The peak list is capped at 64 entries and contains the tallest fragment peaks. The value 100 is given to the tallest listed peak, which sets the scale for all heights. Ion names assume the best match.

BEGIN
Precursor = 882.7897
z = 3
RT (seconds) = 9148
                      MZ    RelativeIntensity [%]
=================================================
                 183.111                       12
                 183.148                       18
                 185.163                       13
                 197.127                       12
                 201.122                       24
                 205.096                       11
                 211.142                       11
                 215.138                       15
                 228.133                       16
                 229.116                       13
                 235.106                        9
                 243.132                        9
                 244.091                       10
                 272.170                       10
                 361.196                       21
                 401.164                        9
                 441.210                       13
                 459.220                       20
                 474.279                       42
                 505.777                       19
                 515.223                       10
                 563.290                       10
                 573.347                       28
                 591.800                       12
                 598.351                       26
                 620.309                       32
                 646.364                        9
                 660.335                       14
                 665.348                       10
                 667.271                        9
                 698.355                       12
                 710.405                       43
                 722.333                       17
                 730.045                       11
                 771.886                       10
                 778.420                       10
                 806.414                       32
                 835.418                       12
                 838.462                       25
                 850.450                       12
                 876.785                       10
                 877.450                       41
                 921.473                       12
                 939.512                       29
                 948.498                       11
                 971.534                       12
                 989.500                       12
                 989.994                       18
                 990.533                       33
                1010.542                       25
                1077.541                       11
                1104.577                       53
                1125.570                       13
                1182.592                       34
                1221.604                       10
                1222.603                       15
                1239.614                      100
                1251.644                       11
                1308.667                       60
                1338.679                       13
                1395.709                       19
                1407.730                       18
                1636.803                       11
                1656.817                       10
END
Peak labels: 361.196 (y2), 474.279 (y3), 573.347 (y4), 710.405 (y5), 838.462 (y6), 939.512 (y7), 1010.542 (y8), 505.777 (y8^2), 1125.570 (y9), 563.290 (y9^2), 1182.592 (y10), 591.800 (y10^2), 1239.614 (y11), 620.309 (y11^2), 1338.679 (y12), 1395.709 (y13), 698.355 (y13^2), 771.886 (y14^2), 1656.817 (y15), 989.500 (y18^2), 459.220 (b4), 806.414 (b7), 877.450 (b8), 990.533 (b9), 1104.577 (b10), 1251.644 (b11), 1308.667 (b12), 1407.730 (b13), 1636.803 (b16), 1221.604 (y11-H2O), 441.210 (b4-H2O), 197.127 (a2), 778.420 (a7), 876.785 (p-H2O^3), 183.148 (internal PL-CO), 205.096 (internal FG), 211.142 (internal PL), 228.133 (internal LN), 235.106 (internal FS), 244.091 (internal GDA), 646.364 (internal PLHALN), 989.994 (y18^2 M+1), 1222.603 (y11-H2O M+1)
Match: [Gln->pyro-Glu]-QLFSPLHALNFGVGGDATQHVLWR 99%
Calculated monoisotopic mass: 2645.3503 Da
Precursor error: -1.1 ppm
From protein: Platelet-activating factor acetylhydrolase IB subunit alpha1 (PAFAH1B3, A0A671WH66)
Position in protein: 61-84
Taxon: Sparus aurata
Measured neutral mass: 2645.347 Da
Residues the ladder does not order: Q1-S4, P5-L6, W23-R24

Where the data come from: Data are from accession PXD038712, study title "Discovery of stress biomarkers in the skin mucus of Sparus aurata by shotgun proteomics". Species: Sparus aurata. Sample details: material: skin mucus; treatment: hypoxia. Protein cleavage by trypsin. Analysis was carried out on Q Exactive.